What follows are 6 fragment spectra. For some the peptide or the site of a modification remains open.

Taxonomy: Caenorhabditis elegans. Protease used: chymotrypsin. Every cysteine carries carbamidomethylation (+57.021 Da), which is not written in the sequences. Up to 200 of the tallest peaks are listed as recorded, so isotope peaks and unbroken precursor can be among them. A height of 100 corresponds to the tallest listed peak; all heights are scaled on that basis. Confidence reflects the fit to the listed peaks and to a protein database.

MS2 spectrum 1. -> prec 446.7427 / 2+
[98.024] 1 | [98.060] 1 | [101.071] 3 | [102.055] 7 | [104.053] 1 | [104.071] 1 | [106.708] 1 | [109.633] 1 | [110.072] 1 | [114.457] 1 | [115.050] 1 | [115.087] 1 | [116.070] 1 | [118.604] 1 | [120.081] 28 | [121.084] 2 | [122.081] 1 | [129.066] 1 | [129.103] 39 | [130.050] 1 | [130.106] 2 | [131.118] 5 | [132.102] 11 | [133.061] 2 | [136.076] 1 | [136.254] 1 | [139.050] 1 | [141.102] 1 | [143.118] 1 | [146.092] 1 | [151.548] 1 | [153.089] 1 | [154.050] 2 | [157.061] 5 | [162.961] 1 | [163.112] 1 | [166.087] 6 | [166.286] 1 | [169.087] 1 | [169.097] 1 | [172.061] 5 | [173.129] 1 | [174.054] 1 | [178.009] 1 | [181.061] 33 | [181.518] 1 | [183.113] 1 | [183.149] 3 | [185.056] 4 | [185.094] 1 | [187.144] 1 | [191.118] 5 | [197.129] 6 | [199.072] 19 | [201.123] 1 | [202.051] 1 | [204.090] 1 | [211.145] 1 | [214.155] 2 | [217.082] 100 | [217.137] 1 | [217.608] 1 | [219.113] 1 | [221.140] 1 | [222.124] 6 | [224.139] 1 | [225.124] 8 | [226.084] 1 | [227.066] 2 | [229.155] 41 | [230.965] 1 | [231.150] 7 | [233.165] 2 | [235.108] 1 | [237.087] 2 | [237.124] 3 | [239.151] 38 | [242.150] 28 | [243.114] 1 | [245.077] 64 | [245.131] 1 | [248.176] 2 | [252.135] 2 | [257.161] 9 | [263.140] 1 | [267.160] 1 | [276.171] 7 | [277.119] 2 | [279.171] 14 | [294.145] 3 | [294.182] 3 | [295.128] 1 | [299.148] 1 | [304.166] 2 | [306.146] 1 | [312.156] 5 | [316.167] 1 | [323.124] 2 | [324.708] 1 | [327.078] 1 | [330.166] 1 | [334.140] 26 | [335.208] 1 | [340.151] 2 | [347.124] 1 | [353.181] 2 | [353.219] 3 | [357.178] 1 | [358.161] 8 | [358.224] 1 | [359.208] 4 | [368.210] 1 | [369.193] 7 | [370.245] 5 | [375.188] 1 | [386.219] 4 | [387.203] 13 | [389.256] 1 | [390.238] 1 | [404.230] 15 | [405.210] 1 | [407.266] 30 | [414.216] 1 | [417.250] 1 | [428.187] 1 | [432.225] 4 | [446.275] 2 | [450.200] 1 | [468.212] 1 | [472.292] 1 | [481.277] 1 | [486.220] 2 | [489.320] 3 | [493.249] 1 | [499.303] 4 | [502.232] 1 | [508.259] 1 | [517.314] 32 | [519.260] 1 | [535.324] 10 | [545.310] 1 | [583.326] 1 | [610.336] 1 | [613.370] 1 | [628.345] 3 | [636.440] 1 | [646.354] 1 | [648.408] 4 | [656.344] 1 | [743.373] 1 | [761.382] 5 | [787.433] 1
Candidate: DEIQKFI (0.50) or DEIQKFL (0.50)
Leucine and isoleucine cannot be told apart here.
Peak identities under the best match:
ion	m/z
immonium Q	101.071
immonium E	102.055
immonium F	120.081
immonium F M+1	121.084
y1	132.102
a2	217.082
b2-H2O	227.066
b2	245.077
y2	279.171
b5-NH3++	299.148
y5++	324.708
a3	330.166
b3-H2O	340.151
b3	358.161
internal-IQK	370.245
y3-H2O	389.256
y3-NH3	390.238
internal-QKF	404.230
y3	407.266
b4-H2O	468.212
b4	486.220
y4-H2O	517.314
y4	535.324
y5	648.408
b6-H2O	743.373
b6	761.382

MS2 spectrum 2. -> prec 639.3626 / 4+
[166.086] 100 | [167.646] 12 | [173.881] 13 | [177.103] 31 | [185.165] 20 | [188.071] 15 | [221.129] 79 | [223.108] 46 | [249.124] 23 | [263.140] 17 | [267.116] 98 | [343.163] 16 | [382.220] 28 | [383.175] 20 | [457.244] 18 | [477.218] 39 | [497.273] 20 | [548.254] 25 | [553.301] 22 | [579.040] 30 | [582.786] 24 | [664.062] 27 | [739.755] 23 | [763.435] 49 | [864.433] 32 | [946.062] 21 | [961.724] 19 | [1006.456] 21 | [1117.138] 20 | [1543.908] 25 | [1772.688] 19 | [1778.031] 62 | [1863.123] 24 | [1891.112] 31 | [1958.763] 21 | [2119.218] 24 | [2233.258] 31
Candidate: RGHLGKNPSLEKLLPHIVENVGF (0.90)
Elemental formula: C116H188N34O31 | Calculated monoisotopic mass: 2553.4180 Da | Backbone bonds with an ion: 9 of 22 | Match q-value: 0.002 | Protein match: Large ribosomal subunit protein uL10 (rplp-0, Q93572) | Protein positions: 66-88 | Organism: Caenorhabditis elegans
Peak identities:
ion	m/z
y1	166.086
y2	223.108
internal-VEN	343.163
b7++	382.220
b18+++	664.062
b7	763.435
b17++	946.062
b20++	1117.138
b14	1543.908
b16	1778.031
a17	1863.123
b17	1891.112
b19	2119.218
b20	2233.258

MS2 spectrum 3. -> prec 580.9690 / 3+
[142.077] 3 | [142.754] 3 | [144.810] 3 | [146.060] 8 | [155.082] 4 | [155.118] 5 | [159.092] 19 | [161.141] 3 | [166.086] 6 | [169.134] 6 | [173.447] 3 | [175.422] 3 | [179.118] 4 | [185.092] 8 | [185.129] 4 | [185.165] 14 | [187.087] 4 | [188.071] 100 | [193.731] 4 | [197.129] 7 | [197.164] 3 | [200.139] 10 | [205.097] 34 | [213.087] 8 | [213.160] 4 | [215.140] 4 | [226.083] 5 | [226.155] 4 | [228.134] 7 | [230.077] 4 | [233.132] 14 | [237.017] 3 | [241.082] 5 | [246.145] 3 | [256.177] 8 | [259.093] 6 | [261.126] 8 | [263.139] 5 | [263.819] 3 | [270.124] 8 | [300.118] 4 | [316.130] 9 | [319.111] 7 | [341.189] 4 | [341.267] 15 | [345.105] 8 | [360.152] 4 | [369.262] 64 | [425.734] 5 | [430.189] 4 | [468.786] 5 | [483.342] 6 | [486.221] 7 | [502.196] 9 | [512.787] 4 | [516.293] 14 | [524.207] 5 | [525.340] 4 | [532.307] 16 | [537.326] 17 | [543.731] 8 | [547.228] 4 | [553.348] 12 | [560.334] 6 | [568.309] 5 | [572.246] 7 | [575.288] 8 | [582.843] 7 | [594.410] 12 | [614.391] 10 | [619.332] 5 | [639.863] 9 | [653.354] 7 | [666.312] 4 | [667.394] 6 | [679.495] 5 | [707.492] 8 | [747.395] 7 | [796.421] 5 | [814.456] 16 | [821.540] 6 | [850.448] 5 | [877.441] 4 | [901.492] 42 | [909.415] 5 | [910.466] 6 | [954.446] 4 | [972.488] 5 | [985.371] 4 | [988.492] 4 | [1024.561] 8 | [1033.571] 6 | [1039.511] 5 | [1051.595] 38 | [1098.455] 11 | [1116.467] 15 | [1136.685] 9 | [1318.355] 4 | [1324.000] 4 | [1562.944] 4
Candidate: RVIPKINDDINEEW (0.99)
Elemental formula: C77H121N21O25 | Calculated monoisotopic mass: 1739.8842 Da | Backbone bonds with an ion: 10 of 13 | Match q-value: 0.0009 | Protein match: NADH-ubiquinone oxidoreductase 75 kDa subunit, mitochondrial (nuo-5, Q9N4Y8) | Protein positions: 275-288 | Organism: Caenorhabditis elegans
Peak identities:
ion	m/z
immonium W	159.092
y1-H2O	187.087
y1	205.097
b2	256.177
y2-H2O	316.130
a3	341.267
internal-NDD	345.105
b3	369.262
b8++	468.786
internal-INEE	486.221
internal-PKIND	568.309
b10++	582.843
b5	594.410
b11++	639.863
a6	679.495
b6	707.492
b7	821.540
b9	1051.595

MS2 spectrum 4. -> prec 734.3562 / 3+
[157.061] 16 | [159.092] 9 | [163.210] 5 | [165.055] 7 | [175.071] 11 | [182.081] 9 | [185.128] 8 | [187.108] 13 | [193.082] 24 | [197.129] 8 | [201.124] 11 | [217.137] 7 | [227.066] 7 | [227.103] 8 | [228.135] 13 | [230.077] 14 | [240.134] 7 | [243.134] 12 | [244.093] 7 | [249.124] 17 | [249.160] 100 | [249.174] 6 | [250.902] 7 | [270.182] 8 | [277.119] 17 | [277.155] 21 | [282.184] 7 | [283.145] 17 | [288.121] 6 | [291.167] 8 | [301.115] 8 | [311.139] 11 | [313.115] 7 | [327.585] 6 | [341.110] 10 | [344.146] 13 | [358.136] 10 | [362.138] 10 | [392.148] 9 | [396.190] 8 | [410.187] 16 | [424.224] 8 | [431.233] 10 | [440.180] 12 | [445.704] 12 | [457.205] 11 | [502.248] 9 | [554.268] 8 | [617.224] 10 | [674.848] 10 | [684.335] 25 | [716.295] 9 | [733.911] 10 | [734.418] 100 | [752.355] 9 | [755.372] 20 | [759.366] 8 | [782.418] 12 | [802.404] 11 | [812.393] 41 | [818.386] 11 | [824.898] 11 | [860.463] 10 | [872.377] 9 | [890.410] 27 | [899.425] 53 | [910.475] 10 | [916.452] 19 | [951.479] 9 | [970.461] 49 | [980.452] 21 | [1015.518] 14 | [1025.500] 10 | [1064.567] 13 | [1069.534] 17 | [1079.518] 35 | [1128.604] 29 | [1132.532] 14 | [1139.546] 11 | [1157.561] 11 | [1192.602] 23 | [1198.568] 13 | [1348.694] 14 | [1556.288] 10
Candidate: DM(ox)KGGTNVAIEVASGAGSTRTY (0.90)
Elemental formula: C90H149N27O35S | Calculated monoisotopic mass: 2200.0430 Da | Backbone bonds with an ion: 10 of 21 | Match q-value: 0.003 | Protein match: Protein FRG1 homolog (frg-1, O18282) | Protein positions: 59-80 | Organism: Caenorhabditis elegans
Peak identities:
ion	m/z
y1	182.081
b8++	410.187
b9++	445.704
b10++	502.248
y6	684.335
y7	755.372
b16++	759.366
y8	812.393
b9	890.410
y9	899.425
y10	970.461
y11	1069.534
b11	1132.532
y12	1198.568

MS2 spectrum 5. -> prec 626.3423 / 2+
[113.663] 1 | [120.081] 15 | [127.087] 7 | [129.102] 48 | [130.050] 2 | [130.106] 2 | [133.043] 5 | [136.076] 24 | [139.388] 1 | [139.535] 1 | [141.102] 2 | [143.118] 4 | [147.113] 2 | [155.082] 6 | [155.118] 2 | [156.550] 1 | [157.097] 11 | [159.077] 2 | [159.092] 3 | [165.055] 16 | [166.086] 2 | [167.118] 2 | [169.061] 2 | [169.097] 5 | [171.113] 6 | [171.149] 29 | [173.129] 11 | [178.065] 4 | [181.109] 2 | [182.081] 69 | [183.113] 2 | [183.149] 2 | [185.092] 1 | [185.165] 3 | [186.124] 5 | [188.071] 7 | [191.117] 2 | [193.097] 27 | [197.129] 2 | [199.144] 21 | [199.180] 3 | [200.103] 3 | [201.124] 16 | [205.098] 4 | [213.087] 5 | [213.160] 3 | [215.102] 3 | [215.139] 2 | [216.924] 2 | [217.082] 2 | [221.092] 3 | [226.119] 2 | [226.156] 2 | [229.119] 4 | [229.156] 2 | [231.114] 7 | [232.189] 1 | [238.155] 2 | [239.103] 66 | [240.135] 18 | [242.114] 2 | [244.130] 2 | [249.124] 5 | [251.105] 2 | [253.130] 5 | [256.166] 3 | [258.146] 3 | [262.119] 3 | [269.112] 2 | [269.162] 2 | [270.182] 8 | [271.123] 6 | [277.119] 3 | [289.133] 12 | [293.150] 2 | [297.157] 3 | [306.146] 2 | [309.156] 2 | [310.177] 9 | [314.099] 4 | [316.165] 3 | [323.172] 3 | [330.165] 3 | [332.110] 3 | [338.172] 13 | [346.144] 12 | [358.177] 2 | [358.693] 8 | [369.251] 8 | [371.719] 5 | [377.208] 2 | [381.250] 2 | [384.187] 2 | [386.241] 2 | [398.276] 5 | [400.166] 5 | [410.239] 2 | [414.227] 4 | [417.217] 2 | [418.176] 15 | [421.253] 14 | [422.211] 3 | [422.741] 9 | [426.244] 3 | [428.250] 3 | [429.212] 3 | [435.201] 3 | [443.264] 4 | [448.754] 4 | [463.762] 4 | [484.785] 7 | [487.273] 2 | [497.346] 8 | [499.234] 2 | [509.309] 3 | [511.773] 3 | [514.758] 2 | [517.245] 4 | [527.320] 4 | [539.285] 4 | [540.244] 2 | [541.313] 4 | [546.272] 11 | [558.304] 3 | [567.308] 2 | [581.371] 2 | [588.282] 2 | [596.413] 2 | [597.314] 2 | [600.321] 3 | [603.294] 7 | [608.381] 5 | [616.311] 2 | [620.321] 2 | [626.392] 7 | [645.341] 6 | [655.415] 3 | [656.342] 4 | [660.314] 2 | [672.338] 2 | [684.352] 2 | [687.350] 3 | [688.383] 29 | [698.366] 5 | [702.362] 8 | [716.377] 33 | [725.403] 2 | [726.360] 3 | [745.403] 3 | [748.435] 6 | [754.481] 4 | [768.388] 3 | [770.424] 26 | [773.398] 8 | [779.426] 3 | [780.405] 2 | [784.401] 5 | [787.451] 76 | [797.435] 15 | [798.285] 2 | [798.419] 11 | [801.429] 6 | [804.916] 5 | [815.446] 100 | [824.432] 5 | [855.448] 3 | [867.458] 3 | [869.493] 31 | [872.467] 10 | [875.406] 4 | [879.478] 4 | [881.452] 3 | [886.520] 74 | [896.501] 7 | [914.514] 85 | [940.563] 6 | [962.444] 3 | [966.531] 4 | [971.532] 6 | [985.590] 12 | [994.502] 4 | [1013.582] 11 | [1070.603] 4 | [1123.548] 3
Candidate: CKEKGIVVVGY (0.99)
Elemental formula: C56H94N14O16S | Calculated monoisotopic mass: 1250.6693 Da | Backbone bonds with an ion: 9 of 10 | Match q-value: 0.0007 | Protein match: NADP-dependent oxidoreductase domain-containing protein (CELE_Y39G8B.1, Q9NAI5) | Protein positions: 198-208 | Organism: Caenorhabditis elegans
Peak identities:
ion	m/z
a1	133.043
immonium Y	136.076
y1	182.081
y2-H2O	221.092
y2	239.103
internal-VVG	256.166
internal-GIV	270.182
b2-H2O	271.123
b2	289.133
y3	338.172
b6++	358.693
internal-GIVV	369.251
internal-KEK	386.241
internal-KGIV	398.276
b3-H2O	400.166
b3	418.176
internal-EKGI	428.250
internal-KEKG	443.264
b8-H2O++	448.754
b4	546.272
b5	603.294
a6	688.383
b6-H2O	698.366
b6	716.377
a7	787.451
b7-H2O	797.435
b7-NH3	798.419
b7	815.446
a8	886.520
b8-H2O	896.501
b8	914.514
a9	985.590
b9	1013.582
b10	1070.603

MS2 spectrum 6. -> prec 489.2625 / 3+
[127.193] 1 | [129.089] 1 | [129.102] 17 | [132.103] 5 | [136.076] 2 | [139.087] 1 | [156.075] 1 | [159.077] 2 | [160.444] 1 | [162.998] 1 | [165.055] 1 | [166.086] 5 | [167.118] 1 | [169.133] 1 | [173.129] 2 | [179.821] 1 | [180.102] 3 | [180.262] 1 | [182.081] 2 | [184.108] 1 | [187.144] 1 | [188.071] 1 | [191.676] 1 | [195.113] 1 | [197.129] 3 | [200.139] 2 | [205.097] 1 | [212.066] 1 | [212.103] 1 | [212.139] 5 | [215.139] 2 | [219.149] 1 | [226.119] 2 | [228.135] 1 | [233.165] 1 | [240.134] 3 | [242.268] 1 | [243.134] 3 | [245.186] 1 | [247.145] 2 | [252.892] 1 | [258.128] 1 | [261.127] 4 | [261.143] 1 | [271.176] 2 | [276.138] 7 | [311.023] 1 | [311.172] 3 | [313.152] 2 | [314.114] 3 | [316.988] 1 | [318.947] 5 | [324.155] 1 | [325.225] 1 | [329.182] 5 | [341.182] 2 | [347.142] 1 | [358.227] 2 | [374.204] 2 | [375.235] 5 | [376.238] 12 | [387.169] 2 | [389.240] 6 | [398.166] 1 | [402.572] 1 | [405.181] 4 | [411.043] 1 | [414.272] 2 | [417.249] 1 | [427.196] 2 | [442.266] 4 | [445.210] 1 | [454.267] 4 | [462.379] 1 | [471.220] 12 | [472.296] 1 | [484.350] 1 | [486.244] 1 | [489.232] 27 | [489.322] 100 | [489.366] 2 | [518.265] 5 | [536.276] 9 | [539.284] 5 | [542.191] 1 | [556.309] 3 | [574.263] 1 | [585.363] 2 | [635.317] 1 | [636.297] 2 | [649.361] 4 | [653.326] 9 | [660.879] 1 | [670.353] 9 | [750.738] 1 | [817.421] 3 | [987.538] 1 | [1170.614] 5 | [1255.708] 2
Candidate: KAELNNFLM(ox)KEL (0.99)
Elemental formula: C65H108N16O20S | Calculated monoisotopic mass: 1464.7647 Da | Backbone bonds with an ion: 10 of 11 | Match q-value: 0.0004 | Protein match: Small ribosomal subunit protein uS3 (rps-3, P48152) | Protein positions: 20-31 | Organism: Caenorhabditis elegans
Peak identities:
ion	m/z
y1	132.103
b2	200.139
y2-H2O	243.134
y2	261.143
b3-H2O	311.172
b3	329.182
internal-M(ox)KE-H2O	387.169
y3	389.240
internal-M(ox)KE	405.181
a4	414.272
b4	442.266
internal-ELNN	471.220
y4-H2O	518.265
y4	536.276
b5	556.309
y5-CH4SO	585.363
y5	649.361
b6-NH3	653.326
b6	670.353
b7	817.421